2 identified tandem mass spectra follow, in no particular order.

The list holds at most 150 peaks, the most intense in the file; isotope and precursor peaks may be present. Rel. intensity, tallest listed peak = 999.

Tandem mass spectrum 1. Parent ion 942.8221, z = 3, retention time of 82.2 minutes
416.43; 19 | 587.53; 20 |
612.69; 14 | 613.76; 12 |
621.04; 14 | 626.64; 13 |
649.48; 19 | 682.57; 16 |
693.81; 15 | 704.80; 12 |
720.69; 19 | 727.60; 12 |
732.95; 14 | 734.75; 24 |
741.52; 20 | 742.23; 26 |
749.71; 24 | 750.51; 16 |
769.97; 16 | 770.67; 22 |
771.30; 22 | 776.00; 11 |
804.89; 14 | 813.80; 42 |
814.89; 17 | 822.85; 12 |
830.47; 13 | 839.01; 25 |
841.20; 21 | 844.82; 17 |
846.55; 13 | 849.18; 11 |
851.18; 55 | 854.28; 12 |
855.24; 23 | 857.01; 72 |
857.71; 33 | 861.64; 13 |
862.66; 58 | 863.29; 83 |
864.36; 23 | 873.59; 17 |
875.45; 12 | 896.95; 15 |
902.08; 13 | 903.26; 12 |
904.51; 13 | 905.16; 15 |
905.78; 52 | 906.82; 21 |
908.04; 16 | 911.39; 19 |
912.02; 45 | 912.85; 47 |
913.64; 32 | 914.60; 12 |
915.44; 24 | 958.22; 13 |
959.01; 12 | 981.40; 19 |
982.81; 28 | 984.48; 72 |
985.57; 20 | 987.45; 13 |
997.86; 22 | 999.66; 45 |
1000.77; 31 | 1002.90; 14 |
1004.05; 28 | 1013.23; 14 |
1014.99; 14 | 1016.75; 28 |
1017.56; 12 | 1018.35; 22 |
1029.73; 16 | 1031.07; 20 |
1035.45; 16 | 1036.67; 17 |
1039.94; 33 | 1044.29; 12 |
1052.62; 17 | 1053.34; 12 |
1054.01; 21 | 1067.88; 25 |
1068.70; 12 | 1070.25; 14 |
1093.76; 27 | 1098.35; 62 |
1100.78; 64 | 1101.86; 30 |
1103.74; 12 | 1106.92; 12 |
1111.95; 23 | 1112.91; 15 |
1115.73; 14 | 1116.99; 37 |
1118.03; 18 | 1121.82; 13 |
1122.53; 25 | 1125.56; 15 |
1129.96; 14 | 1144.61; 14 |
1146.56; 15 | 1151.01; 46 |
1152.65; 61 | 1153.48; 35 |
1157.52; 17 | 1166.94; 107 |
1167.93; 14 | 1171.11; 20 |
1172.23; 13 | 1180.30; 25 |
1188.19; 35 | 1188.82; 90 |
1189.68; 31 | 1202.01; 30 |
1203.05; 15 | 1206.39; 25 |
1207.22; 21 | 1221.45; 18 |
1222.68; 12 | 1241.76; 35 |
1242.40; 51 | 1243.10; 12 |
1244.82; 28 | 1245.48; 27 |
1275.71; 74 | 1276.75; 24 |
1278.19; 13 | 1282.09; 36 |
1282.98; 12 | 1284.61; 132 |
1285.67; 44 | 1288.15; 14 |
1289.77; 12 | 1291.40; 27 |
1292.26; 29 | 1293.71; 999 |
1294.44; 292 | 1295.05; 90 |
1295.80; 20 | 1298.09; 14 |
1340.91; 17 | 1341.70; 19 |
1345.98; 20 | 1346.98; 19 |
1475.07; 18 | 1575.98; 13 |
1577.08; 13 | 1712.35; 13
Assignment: LKPIAAEVYEHTEGSTTSYYAVAVVK
Probability: 99%
Competing matches: none found
Mods: none; Elemental formula: C129H200N30O41; Cleavages seen: 11 of 25; Measured neutral mass: 2825.444 Da
Matched peaks: 749.71 y7, 999.66 y9, 1100.78 y10, 1345.98 y13, 1152.65 y21 2+, 1188.19 y22 2+, 1244.82 y23 2+, 741.52 b13 2+, 813.80 b15 2+, 1206.39 b22 2+, 1241.76 b23 2+, 1291.40 b24 2+, 1284.61 y24-H2O 2+ or y24-NH3 2+, 1000.77 y9 iso1, 1101.86 y10 iso1, 1346.98 y13 iso1

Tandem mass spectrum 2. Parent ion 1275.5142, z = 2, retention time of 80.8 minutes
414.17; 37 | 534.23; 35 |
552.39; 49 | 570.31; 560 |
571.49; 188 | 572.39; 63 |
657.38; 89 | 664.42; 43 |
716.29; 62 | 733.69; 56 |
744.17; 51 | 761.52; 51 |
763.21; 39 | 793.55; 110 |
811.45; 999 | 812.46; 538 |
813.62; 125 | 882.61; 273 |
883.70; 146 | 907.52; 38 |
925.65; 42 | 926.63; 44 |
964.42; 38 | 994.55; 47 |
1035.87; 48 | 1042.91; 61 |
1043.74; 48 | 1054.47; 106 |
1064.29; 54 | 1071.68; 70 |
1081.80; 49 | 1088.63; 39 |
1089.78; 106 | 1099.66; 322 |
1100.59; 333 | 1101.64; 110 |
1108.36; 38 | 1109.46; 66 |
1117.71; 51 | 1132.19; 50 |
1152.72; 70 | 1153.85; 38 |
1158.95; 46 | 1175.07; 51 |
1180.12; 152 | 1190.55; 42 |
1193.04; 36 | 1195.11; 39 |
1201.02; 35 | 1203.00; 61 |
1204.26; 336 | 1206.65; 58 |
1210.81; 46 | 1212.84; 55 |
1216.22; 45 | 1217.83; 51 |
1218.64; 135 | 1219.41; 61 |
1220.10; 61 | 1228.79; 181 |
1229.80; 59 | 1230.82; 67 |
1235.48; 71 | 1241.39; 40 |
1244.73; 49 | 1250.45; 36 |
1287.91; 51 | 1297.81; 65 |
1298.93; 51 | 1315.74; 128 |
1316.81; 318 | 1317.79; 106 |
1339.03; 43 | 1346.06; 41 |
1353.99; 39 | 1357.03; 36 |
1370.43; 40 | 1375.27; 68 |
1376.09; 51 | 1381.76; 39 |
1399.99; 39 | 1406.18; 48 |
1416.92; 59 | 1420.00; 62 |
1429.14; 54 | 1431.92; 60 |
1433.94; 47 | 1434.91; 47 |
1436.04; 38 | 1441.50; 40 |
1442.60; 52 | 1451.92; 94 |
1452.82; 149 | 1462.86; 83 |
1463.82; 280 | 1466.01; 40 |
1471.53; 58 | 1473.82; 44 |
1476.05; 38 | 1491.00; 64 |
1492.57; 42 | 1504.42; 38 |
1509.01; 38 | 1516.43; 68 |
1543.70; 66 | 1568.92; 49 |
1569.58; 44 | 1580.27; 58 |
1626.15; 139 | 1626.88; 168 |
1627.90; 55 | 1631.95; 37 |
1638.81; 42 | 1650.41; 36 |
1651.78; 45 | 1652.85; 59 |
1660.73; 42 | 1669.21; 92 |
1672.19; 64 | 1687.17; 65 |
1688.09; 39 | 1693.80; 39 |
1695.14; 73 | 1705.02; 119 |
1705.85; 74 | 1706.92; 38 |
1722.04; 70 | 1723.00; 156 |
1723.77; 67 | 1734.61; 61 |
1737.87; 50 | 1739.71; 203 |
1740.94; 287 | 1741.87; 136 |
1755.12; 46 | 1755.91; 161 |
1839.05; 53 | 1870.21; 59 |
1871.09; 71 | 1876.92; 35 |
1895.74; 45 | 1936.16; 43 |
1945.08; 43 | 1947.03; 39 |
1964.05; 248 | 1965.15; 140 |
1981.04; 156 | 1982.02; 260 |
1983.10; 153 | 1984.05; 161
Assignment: TGTC[+57.0215]NFDEYFSEGC[+57.0215]APGSPPNSR
Probability: 99%
Competing matches: none found
Mods: carbamidomethylation on C4 and carbamidomethylation on C14; Elemental formula: C106H152N30O40S2; Cleavages seen: 9 of 22; Measured neutral mass: 2549.014 Da
Matched peaks: 570.31 y5, 657.38 y6, 811.45 y8, 882.61 y9, 1099.66 y11, 1228.79 y12, 1315.74 y13, 1462.86 y14, 534.23 b5, 1088.63 b9, 1235.48 b10, 1451.92 b12, 1739.71 b15, 1981.04 b18, 552.39 y5-H2O, 793.55 y8-H2O, 1737.87 y16-NH3, 664.42 b6-NH3, 907.52 b8-H2O, 1218.64 b10-NH3, 1651.78 b14-NH3, 1876.92 b17-NH3, 571.49 y5 iso1, 812.46 y8 iso1, 883.70 y9 iso1, 1229.80 y12 iso1

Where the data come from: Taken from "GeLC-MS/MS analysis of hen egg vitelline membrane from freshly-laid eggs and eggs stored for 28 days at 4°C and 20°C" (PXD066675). Sampled organism(s): Gallus gallus. Digestion: trypsin. MS instrument: LTQ Orbitrap Velos. Fragment masses are of low resolution, good to about 0.5 m/z.